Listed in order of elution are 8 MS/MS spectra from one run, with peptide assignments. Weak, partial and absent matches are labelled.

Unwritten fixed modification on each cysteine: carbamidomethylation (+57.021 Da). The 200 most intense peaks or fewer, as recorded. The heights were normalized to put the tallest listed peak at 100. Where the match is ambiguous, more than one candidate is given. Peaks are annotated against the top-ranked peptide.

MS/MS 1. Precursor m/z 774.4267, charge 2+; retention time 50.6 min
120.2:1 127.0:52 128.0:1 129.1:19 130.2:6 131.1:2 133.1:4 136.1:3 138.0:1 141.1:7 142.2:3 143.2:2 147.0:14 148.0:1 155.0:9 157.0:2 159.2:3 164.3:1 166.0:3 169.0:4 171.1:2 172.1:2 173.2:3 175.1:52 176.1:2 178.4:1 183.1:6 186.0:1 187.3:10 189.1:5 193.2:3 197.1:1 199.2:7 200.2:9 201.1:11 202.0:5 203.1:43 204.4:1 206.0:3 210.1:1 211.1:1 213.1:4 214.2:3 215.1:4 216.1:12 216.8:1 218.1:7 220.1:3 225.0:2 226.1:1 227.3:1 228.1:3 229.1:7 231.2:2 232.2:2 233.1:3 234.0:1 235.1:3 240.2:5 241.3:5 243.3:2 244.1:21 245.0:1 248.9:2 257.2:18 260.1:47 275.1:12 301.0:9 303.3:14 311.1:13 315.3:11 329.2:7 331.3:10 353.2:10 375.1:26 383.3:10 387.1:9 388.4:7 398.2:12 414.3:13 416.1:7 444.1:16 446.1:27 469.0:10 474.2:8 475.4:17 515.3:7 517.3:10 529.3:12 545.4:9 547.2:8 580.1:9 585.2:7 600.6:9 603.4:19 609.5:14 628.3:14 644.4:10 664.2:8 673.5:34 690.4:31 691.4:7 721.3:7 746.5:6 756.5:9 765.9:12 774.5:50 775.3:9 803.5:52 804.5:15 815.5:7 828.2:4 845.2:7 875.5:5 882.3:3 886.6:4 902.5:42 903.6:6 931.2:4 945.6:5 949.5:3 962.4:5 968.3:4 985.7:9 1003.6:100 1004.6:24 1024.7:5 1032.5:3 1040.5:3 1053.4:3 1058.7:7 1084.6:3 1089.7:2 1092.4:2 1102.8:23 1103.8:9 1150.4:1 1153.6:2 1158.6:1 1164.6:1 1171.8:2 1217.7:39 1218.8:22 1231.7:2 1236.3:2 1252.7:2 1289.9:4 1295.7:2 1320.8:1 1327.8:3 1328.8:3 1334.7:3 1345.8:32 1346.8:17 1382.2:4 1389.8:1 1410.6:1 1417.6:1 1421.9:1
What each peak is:
  147.0 y1 +K
  275.1 y2 +K
  388.4 y3 +L
  475.4 y4 +S
  603.4 y5 +Q
  690.4 y6 +S
  803.5 y7 +L
  902.5 y8 +V
  1003.6 y9 +T
  1102.8 y10 +V
  1217.7 y11 +D
  609.5 y11²⁺
  1345.8 y13 +GA
  673.5 y13²⁺
  203.1 b2 +AM
  260.1 b3 +G
  331.3 b4 +A
  446.1 b5 +D
  945.6 b10
  129.1 y1-H2O
  257.2 y2-H2O
  1084.6 y10-H2O
  1327.8 y13-H2O
  1328.8 y13-NH3
  628.3 b7-H2O
  175.1 a2
  517.3 a6
  691.4 y6+i
  804.5 y7+i
  903.6 y8+i
  1004.6 y9+i
  1103.8 y10+i
  1218.8 y11+i
  1346.8 y13+i
Candidates, best first: {"AMGADVTVLSQSLKK": 0.99}

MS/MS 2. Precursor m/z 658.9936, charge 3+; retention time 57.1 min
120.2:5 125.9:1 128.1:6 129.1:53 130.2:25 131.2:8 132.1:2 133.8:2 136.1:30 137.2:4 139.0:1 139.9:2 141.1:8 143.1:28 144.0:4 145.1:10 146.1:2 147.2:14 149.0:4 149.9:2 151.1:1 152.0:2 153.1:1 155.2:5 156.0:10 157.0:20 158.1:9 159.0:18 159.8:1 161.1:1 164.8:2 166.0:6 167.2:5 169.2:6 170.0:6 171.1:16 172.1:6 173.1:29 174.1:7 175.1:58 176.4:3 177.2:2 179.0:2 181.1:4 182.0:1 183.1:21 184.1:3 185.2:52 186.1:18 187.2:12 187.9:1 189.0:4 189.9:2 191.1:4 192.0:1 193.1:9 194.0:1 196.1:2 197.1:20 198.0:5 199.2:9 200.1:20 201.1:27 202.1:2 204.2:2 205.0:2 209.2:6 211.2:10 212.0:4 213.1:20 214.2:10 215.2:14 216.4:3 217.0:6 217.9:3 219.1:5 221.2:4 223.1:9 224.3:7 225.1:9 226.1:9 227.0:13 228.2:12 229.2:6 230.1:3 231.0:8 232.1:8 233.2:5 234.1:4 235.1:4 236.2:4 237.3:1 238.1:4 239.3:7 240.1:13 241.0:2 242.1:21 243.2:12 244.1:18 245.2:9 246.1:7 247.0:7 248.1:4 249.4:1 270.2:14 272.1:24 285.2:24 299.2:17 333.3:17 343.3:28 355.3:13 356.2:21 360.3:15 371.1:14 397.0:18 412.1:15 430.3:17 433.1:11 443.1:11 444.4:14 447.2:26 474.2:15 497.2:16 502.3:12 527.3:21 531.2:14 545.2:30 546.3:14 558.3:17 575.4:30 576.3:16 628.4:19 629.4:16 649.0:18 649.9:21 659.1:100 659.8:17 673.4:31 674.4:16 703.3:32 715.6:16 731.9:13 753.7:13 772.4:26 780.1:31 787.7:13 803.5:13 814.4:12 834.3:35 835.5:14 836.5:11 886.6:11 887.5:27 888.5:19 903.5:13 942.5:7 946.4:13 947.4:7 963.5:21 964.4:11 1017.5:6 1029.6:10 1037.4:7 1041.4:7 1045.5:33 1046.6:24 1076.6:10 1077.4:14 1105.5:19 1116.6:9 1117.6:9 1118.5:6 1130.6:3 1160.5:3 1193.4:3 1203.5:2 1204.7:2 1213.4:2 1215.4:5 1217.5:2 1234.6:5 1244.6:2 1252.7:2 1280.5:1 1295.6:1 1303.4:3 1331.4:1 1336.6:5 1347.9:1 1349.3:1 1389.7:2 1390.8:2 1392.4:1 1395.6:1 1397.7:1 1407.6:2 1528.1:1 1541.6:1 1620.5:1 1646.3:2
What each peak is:
  175.1 y1 +R
  333.3 y3 +AS
  447.2 y4 +N
  575.4 y5 +Q
  703.3 y6 +Q
  834.3 y7 +M
  963.5 y8 +E
  1076.6 y9 +L
  1234.6 y11 +SA
  753.7 y14²⁺ +VAT
  171.1 b2 +AV
  285.2 b3 +N
  356.2 b4 +A
  157.0 y1-H2O
  430.3 y4-NH3
  558.3 y5-NH3
  946.4 y8-NH3
  1389.7 y13-NH3
  143.1 a2
  835.5 y7+i
  947.4 y8-NH3+i
  964.4 y8+i
  1390.8 y13-NH3+i
Candidates, best first: {"AVNAGGVATSALEMQQNASR": 0.99}

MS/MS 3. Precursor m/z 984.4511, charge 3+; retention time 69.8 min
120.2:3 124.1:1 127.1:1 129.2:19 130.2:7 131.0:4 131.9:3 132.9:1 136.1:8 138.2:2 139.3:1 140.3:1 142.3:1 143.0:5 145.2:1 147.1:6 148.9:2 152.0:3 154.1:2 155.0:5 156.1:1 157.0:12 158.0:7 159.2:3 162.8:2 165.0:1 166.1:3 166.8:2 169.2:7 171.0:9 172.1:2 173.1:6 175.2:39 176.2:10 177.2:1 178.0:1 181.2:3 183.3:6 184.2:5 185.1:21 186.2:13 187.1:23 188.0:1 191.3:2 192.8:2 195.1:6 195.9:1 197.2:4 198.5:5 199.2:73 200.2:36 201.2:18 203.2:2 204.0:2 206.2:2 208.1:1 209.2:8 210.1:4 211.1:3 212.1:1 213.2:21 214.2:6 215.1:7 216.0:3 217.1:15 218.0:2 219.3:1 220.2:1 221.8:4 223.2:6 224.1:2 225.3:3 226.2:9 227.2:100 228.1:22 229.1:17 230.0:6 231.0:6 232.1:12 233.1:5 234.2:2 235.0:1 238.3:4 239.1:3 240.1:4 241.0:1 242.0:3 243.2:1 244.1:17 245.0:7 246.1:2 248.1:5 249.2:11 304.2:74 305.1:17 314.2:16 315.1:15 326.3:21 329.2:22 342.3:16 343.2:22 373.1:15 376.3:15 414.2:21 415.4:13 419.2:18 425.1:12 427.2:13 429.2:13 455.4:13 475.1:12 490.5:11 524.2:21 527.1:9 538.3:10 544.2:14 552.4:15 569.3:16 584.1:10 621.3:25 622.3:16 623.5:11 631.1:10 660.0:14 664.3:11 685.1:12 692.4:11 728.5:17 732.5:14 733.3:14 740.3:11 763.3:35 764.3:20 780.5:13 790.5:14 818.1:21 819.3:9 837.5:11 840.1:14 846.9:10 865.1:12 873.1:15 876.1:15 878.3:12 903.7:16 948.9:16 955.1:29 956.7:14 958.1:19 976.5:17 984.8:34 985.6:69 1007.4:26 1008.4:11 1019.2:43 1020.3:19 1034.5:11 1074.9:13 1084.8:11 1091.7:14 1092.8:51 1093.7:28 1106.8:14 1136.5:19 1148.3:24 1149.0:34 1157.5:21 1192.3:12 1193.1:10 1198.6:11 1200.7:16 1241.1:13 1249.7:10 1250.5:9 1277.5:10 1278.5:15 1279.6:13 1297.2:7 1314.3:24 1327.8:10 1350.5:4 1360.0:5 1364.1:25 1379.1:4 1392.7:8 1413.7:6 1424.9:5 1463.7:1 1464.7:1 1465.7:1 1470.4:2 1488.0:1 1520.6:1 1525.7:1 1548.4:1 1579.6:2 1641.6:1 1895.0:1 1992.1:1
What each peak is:
  175.2 y1 +R
  304.2 y2 +E
  419.2 y3 +D
  621.3 y5 +SD
  692.4 y6 +A
  763.3 y7 +A
  878.3 y8 +D
  1007.4 y9 +E
  1277.5 y12 +AAK
  1392.7 y13 +D
  732.5 y14²⁺ +A
  1019.2 y19²⁺
  1092.8 y20²⁺ +F
  1192.3 y22²⁺ +AQ
  227.2 b2 +IL
  326.3 b3 +V
  455.4 b4 +E
  780.5 b14²⁺
  209.2 b2-H2O
  1200.7 b23-H2O²⁺
  199.2 a2
  120.2 imm. F
  764.3 y7+i
  1008.4 y9+i
Candidates, best first: {"ILVENAQFESEIDADAAKEDAASDDER": 0.99}

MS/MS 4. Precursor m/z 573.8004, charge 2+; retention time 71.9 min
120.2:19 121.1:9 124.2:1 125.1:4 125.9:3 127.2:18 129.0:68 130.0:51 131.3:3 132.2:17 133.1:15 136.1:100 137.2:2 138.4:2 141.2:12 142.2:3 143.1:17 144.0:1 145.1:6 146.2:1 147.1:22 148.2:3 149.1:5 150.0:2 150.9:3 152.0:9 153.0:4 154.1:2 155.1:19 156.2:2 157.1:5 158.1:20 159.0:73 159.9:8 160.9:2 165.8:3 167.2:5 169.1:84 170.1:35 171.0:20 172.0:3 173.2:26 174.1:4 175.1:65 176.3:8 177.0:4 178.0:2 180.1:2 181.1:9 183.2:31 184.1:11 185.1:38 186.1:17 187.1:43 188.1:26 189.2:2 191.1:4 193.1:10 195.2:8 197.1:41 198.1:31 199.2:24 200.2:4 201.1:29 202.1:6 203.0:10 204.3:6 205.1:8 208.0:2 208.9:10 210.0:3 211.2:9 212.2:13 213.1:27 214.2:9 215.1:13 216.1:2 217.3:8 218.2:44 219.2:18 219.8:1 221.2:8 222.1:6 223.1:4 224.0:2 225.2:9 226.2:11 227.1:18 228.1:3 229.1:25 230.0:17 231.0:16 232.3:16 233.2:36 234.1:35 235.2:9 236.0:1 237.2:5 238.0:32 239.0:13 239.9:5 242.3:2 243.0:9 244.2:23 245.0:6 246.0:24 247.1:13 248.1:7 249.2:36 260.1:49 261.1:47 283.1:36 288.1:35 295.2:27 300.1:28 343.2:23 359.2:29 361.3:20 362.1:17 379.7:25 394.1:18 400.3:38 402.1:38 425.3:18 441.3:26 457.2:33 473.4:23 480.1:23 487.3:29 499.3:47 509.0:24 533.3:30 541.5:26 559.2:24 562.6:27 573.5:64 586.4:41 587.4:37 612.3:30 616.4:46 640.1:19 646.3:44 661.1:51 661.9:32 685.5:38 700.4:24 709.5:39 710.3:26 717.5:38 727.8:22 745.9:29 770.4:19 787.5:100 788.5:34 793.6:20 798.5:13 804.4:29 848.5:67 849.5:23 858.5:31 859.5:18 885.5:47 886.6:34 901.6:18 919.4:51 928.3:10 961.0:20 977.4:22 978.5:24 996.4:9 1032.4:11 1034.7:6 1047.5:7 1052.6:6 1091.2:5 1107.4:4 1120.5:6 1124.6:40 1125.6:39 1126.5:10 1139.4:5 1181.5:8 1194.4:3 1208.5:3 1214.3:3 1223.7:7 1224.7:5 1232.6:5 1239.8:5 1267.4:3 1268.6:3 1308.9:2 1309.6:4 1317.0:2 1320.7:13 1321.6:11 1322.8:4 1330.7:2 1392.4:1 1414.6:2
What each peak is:
  175.1 y1 +R
  232.3 y2 +G
  402.1 y4 +GL
  533.3 y5 +M
  646.3 y6 +L
  717.5 y7 +A
  359.2 y7²⁺
  804.4 y8 +S
  919.4 y9 +D
  1032.4 y10 +I
  343.2 b4
  157.1 y1-H2O
  215.1 y2-NH3
  700.4 y7-NH3
Candidates, best first: {"GGIDSALMGLGR": 0.90}

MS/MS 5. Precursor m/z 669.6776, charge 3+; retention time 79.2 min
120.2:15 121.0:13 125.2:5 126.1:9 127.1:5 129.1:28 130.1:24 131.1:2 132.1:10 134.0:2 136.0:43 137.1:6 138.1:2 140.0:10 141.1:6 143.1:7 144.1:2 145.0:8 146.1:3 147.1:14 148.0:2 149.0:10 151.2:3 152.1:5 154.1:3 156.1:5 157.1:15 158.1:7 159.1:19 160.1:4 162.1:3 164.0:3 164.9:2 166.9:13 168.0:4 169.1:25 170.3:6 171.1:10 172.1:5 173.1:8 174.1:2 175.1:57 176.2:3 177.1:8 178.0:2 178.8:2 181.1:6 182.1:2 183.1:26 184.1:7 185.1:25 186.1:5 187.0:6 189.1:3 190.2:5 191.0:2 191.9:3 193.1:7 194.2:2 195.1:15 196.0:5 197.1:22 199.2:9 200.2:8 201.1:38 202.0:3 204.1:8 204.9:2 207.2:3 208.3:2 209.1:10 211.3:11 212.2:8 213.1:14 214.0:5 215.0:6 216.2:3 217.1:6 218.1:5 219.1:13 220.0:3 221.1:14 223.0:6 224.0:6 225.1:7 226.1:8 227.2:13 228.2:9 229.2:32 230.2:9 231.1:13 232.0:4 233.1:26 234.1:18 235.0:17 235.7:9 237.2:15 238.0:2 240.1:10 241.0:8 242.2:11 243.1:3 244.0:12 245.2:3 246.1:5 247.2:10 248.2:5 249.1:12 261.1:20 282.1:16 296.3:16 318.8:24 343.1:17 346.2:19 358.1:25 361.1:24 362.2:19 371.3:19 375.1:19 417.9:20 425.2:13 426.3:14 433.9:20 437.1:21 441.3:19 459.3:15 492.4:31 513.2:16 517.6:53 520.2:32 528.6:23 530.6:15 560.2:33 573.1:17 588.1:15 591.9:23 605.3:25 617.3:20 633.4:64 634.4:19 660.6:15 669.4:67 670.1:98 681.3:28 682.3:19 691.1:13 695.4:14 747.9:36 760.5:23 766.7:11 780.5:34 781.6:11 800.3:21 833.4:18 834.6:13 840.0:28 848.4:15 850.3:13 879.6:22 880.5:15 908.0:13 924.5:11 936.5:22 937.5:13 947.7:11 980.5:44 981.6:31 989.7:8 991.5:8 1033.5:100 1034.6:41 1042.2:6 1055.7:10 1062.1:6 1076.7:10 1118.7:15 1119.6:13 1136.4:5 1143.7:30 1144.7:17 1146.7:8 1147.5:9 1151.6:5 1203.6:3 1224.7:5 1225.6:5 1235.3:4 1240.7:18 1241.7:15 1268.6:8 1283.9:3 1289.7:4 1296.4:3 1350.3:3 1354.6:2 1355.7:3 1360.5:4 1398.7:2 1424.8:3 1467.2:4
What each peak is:
  175.1 y1 +R
  936.5 y8
  1033.5 y9 +P
  517.6 y9²⁺
  1146.7 y10 +L
  1354.6 y12 +AH
  947.7 y17²⁺
  229.2 b2 +ID
  157.1 y1-H2O
  633.4 y11-H2O²⁺
  520.2 b5-H2O
  201.1 a2
  833.4 y15²⁺ or a8
  136.0 imm. Y
  937.5 y8+i
  1034.6 y9+i
Candidates, best first: {"IDLPVDAHLPPEYIGSDR": 0.90}

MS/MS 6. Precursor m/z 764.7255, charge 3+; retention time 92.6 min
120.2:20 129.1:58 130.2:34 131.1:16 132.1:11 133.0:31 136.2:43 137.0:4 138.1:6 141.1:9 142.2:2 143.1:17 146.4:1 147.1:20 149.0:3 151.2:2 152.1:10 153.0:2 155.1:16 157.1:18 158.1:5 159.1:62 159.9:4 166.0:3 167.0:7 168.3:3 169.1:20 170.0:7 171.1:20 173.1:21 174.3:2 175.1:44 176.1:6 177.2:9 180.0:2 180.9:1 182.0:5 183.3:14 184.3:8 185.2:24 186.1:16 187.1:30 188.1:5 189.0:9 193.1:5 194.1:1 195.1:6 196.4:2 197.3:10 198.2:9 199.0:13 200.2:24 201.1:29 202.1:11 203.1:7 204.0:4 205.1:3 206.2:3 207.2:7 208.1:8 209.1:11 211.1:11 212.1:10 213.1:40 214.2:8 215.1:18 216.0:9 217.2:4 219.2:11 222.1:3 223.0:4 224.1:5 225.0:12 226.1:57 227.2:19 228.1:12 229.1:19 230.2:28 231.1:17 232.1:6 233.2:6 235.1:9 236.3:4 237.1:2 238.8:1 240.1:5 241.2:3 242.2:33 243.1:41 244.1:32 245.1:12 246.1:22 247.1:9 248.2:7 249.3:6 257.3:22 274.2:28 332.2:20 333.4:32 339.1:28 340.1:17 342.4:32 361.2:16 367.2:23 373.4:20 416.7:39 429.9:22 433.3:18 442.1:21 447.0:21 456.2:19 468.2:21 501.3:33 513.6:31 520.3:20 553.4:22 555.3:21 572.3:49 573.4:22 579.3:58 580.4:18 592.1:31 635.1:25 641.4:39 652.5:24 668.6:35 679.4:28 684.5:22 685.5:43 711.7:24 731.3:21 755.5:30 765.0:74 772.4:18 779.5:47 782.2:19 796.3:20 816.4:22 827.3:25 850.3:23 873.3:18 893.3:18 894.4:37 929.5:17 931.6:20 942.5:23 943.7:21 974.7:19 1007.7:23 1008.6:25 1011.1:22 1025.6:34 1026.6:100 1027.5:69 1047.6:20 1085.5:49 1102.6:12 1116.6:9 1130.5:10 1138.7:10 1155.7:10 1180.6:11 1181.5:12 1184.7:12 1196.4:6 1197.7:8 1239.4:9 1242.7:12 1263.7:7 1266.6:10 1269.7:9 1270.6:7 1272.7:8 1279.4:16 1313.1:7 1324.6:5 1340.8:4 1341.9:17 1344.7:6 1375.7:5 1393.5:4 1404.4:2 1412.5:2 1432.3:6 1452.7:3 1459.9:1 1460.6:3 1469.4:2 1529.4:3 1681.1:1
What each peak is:
  175.1 y1 +R
  274.2 y2 +V
  373.4 y3 +V
  187.1 y3²⁺
  501.3 y4 +Q
  572.3 y5 +A
  685.5 y6 +L
  929.5 y8 +DE
  1026.6 y9 +P
  1155.7 y10 +E
  1269.7 y11 +N
  1340.8 y12 +A
  242.2 b2 +LQ
  1266.6 b11
  157.1 y1-H2O
  224.1 b2-H2O
  159.1 imm. W
  573.4 y5+i
  1027.5 y9+i
  1270.6 y11+i
Candidates, best first: {"LQPQLGWEANEPDELAQVVR": 0.99}

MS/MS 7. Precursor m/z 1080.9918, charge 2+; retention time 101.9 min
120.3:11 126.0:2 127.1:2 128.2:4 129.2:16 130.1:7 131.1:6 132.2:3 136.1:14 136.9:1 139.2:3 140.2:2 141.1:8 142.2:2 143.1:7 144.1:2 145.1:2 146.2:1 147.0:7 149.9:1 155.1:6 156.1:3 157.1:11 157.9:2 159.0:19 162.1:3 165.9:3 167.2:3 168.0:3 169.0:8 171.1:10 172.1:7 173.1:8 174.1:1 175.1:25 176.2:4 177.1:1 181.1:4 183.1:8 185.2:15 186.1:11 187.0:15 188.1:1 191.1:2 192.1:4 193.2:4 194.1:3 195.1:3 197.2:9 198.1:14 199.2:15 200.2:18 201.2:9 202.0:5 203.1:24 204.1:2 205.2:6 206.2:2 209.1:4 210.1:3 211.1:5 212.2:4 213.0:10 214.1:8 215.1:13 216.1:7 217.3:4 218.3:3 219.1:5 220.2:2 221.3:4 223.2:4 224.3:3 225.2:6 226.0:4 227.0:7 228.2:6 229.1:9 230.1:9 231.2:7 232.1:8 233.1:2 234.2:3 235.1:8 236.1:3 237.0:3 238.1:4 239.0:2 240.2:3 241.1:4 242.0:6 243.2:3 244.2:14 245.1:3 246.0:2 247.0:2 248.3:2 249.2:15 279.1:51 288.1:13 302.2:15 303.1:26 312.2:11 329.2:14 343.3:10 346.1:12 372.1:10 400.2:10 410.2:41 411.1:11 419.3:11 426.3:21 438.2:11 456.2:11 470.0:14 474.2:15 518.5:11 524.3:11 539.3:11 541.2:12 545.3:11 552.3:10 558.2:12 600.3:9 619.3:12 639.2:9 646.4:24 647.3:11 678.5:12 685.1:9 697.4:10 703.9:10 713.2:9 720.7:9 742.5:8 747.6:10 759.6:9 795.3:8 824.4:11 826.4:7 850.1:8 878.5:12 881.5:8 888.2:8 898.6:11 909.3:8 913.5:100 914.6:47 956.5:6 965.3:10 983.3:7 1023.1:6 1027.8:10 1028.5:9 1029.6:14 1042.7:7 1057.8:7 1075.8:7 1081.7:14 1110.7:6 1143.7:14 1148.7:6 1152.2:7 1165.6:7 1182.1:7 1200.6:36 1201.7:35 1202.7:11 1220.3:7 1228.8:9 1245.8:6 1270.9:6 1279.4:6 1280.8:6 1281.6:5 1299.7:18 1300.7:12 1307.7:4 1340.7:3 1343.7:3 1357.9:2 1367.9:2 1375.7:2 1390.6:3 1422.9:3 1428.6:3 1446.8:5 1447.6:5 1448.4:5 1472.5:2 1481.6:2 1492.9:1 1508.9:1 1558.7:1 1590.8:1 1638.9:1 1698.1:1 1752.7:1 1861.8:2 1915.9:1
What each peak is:
  175.1 y1 +R
  303.1 y3 +GA
  545.3 y5 +LE
  646.4 y6 +T
  913.5 y9 +PAV
  1028.5 y10 +D
  1143.7 y11 +D
  1200.6 y12 +G
  1299.7 y13 +V
  1446.8 y14 +F
  279.1 b2 +M[Oxidation]M
  410.2 b3 +M
  1915.9 b18
  157.1 y1-H2O
  539.3 b4-H2O
  120.3 imm. F
  411.1 b3+i
  647.3 y6+i
  914.6 y9+i
  1300.7 y13+i
  1447.6 y14+i
Candidates, best first: {"M[Oxidation]MMFGTFVGDDPAVTLEGAR": 0.65, "MM[Oxidation]MFGTFVGDDPAVTLEGAR": 0.30}

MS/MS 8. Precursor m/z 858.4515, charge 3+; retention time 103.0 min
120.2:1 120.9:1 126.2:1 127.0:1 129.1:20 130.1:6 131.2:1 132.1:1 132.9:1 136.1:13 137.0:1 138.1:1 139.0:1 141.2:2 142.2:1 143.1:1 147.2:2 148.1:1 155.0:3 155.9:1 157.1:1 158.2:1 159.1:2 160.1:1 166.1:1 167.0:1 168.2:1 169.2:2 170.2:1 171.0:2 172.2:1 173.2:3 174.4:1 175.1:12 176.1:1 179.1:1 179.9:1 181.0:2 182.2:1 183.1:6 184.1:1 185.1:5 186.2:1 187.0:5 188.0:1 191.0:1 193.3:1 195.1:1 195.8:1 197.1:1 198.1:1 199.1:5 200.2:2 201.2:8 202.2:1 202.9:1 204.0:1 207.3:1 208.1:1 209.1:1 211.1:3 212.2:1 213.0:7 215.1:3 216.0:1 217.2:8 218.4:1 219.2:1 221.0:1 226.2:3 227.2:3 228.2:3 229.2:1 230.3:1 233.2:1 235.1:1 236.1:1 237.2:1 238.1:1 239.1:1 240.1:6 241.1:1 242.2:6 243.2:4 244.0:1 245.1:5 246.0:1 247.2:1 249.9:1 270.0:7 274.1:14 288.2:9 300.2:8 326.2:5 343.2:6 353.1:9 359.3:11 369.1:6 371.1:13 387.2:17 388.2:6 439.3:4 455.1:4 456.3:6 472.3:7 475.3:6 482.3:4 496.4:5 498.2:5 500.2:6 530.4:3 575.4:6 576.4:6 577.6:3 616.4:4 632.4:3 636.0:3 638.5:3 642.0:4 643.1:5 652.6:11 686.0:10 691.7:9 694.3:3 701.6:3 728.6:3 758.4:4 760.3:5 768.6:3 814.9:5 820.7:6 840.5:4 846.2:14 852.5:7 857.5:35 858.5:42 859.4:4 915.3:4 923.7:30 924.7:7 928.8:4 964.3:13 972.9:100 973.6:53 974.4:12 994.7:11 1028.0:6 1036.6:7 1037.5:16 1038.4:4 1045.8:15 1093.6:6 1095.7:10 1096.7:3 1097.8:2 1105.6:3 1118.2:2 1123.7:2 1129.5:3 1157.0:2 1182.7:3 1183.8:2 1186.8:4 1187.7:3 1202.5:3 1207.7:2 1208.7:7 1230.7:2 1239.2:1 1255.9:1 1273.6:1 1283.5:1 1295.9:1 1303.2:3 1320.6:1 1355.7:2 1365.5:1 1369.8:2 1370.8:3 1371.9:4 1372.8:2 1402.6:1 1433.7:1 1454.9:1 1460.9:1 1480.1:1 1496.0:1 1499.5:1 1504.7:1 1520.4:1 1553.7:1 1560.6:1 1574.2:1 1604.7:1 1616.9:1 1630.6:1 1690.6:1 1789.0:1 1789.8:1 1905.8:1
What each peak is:
  175.1 y1 +R
  475.3 y5
  576.4 y6 +T
  994.7 y10
  1095.7 y11 +T
  1208.7 y12 +L
  1371.9 y13 +Y
  923.7 y17²⁺
  1045.8 y19²⁺ +PF
  1230.7 y23²⁺
  211.1 b2 +LP
  326.2 b3 +D
  387.2 y4-NH3
  840.5 y9-NH3
  183.1 a2
  136.1 imm. Y
  388.2 y4-NH3+i
  577.6 y6+i
  1096.7 y11+i
  1372.8 y13+i
Candidates, best first: {"LPDGTPFPTLYYLTHPALTAAASR": 0.99}

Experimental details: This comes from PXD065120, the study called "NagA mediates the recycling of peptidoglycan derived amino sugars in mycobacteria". The sample originates from Mycolicibacterium smegmatis. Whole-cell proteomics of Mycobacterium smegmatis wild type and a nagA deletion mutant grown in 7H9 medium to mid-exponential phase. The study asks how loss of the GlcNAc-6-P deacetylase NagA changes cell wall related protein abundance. Sample details: material: whole cells; medium: Middlebrook 7H9; time: mid-exponential phase (OD600 0.8); genotype: nagA deletion mutant. Proteolytic enzyme: trypsin. Acquired on Orbitrap Fusion. Fragments were measured at unit resolution, so match them within 0.5 m/z.